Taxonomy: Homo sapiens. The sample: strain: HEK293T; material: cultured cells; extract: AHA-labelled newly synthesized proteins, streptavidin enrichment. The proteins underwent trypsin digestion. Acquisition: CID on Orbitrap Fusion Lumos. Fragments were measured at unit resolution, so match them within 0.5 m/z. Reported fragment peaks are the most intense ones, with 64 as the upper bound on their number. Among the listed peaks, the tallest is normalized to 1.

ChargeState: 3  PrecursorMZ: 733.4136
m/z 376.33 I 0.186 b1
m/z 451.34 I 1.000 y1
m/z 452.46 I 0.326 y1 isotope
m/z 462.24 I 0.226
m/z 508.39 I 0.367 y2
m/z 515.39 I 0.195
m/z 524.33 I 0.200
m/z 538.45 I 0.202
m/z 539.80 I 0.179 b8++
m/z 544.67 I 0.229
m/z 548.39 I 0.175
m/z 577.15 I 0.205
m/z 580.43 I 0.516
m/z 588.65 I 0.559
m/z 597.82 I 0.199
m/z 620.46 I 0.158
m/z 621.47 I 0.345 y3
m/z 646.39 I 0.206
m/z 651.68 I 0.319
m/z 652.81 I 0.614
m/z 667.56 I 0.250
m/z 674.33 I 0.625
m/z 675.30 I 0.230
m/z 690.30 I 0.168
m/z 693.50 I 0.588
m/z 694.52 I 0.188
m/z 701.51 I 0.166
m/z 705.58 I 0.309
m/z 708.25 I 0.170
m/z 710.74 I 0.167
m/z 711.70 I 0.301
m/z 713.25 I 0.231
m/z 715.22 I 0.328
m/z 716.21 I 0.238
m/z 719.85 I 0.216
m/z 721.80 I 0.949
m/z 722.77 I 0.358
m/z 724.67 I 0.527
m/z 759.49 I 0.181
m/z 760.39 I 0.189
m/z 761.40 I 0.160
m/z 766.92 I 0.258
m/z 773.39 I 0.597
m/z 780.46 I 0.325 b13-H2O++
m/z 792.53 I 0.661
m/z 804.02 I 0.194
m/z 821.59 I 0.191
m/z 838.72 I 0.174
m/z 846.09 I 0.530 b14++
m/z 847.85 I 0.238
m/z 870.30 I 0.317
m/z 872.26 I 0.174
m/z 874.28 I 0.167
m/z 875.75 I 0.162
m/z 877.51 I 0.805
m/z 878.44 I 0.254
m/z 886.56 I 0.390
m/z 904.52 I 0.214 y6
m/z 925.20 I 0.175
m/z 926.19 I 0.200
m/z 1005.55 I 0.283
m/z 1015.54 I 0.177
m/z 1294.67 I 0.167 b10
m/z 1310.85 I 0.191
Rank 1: (tmtpro)-AQMTAALSTDPSVLGK(tmtpro), probability 0.90
Modifications: a TMTpro tag on the N-terminus and a TMTpro tag on K16
Error: -3.8 ppm
Cleavages seen: 6 of 15
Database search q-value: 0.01
Source protein: Transcription factor HES-1 (HES1, Q14469)
Protein positions: 94-109
Species: Homo sapiens